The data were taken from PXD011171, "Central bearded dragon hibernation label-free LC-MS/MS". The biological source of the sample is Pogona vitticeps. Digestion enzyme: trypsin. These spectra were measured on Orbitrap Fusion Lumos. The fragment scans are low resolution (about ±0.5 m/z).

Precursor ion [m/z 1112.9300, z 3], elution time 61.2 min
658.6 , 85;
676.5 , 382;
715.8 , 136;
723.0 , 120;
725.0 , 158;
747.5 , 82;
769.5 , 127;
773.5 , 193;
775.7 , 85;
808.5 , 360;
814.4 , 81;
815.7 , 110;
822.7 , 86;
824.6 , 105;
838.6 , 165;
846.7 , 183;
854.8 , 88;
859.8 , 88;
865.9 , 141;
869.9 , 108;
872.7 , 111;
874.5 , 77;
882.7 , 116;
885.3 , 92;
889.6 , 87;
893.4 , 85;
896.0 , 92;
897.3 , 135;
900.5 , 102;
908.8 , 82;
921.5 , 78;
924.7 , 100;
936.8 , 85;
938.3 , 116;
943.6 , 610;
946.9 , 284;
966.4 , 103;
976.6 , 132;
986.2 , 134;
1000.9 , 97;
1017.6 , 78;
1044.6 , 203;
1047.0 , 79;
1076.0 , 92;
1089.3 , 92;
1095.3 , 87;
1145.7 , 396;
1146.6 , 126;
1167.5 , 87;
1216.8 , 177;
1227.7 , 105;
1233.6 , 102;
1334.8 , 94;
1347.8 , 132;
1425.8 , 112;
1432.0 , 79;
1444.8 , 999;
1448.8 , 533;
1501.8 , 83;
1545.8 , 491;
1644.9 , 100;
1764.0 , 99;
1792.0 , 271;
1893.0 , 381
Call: AGQRPLGQPAGISTNPFVTPMATTPAVPFTLAK (0.99)
PTMs: none
Calculated monoisotopic mass: 3335.7700 Da
Mass error: -0.6 ppm
Intensity explained: 58%
Bond coverage: 12 of 32
Organism: Pogona vitticeps
Peak labels:
m/z 676.5: y6
m/z 943.6: y9
m/z 1044.6: y10
m/z 1145.7: y11
m/z 1347.8: y13
m/z 1444.8: y14
m/z 723.0: y14^2
m/z 1644.9: y16
m/z 808.5: b8
m/z 976.6: b10
m/z 1233.6: b13
m/z 1334.8: b14
m/z 1448.8: b15
m/z 725.0: b15^2
m/z 1893.0: b19
m/z 946.9: b19^2
m/z 773.5: b16^2 or y15^2
m/z 1216.8: y12 or y24^2
m/z 1545.8: y15 or b16
m/z 1792.0: y17 or b18